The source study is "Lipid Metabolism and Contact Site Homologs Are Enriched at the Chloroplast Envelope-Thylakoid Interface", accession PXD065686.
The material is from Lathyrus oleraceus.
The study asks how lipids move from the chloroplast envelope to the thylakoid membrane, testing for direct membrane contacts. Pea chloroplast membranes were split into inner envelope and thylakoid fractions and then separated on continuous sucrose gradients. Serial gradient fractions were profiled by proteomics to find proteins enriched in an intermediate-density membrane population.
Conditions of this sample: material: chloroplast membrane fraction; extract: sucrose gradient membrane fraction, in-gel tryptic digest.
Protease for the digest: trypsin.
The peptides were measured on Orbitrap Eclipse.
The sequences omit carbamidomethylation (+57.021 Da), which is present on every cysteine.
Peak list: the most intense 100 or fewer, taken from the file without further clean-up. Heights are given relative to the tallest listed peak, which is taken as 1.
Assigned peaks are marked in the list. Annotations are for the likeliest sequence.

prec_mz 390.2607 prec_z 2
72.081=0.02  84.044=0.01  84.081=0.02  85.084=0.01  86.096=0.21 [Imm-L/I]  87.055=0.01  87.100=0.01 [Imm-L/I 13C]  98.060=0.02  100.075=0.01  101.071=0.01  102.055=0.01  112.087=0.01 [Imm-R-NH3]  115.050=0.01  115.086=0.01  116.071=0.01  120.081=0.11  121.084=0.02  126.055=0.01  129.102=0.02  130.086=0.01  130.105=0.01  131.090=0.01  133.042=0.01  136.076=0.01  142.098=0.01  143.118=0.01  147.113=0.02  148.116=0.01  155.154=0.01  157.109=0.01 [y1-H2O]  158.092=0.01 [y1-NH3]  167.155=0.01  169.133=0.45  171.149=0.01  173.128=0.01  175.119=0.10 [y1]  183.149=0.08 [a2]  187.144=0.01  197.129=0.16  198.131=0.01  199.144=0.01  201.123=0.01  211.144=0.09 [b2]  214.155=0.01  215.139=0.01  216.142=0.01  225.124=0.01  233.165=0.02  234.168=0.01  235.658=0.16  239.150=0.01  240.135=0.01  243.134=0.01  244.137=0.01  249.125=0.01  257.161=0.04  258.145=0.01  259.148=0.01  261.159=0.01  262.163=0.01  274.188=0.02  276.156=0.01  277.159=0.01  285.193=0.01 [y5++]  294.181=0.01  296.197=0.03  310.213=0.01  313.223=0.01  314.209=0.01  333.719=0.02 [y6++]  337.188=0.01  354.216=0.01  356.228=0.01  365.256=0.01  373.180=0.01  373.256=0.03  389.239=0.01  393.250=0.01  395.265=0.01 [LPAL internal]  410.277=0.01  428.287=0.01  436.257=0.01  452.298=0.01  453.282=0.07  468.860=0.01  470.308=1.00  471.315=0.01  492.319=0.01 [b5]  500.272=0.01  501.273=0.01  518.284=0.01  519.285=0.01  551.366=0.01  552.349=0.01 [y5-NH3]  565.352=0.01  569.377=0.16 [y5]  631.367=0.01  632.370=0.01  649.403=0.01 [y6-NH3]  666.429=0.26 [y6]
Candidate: IPLPALR
Estimated confidence: likely, 80%
Not ruled out: none of these [long shot, 20%]
Measured neutral mass: 778.507 Da